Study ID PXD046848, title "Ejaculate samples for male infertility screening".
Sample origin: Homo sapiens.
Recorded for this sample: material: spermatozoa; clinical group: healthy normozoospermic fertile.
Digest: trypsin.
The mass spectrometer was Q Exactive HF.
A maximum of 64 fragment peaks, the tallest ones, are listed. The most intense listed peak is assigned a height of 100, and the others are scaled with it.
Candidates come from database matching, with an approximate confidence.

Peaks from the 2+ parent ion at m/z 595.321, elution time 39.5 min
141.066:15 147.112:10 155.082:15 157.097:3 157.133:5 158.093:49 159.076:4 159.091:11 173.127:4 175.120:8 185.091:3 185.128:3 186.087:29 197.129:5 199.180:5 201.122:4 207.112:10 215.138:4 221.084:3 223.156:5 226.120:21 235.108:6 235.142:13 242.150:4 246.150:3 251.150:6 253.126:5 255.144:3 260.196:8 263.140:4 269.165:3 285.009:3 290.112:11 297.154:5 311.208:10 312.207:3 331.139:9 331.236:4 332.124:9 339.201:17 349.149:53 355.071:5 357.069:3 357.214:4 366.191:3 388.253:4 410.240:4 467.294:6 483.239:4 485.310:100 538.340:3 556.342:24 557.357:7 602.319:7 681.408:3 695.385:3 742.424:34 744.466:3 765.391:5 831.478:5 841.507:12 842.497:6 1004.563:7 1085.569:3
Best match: NAYVWAPGALK - 99%
PTMs: none
Elemental formula: C57H84N14O14
Calculated mass: 1188.6291 Da
Explained intensity: 71%
From protein: Epididymal secretory protein E3-alpha (EDDM3A, Q14507)
Protein positions: 91-101
Protein's organism: Homo sapiens
Measured neutral mass: 1188.627 Da
Residues whose order the peaks leave open: N1-A2
Peak identities: 147.112 y_1; 155.082 int PG; 157.133 int AL-CO; 158.093 a_2; 159.091 Imm-W; 185.128 int AL; 186.087 b_2; 207.112 int AY-CO; 226.120 int APG; 235.108 int AY; 235.142 int YV-CO; 242.150 int GAL; 260.196 y_2; 263.140 int YV; 297.154 int APGA; 331.139 b_3-H2O; 331.236 y_3; 332.124 b_3-NH3; 339.201 int PGAL; 349.149 b_3; 388.253 y_4; 485.310 y_5; 556.342 y_6; 742.424 y_7; 841.507 y_8; 1004.563 y_9